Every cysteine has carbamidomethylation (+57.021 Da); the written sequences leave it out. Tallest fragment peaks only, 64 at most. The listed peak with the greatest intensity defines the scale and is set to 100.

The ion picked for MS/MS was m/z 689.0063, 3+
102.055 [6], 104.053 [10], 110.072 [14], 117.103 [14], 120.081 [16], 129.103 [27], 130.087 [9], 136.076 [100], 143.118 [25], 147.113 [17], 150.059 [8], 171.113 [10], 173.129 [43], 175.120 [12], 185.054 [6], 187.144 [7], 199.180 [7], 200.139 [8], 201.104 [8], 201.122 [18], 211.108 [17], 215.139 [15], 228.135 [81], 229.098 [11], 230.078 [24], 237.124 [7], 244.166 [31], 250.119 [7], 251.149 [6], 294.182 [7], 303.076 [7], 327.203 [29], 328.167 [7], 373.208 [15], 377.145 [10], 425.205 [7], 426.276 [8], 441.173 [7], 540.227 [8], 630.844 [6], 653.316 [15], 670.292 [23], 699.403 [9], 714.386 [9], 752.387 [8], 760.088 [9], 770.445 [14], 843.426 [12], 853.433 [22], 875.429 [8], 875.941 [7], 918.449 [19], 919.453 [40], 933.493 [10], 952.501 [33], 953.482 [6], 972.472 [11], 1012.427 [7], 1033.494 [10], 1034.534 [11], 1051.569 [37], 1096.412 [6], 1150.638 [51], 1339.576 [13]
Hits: {"SLDPMVYMNDKSPLTPEK": 0.60, "another sequence or form": 0.40}
Labelled peaks: immonium E at 102.055 | immonium M at 104.053 | y1-H2O at 129.103 | y1-NH3 at 130.087 | immonium Y at 136.076 | y1 at 147.113 | a2 at 173.129 | b2 at 201.122 | internal PMV at 328.167 | y3 at 373.208 | y13-H2O^2+ at 752.387 | y15^2+ at 875.429
Probable second peptide in the scan: VQVVVTVLDYDK, 2+, precursor 689.39. Ions: b2 at 228.135 | b3 at 327.203 | y3 at 425.205 | y4 at 540.227 | y5 at 653.316 | y7 at 853.433 | y8 at 952.501 | y9 at 1051.569 | y10 at 1150.638

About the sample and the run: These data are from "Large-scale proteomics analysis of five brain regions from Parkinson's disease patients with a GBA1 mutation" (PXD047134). Sample source (organism): Homo sapiens. Recorded for this sample: material: brain tissue; clinical group: idiopathic Parkinson's disease. Digestion enzyme: trypsin. Instrument and fragmentation method: Q Exactive HF, HCD.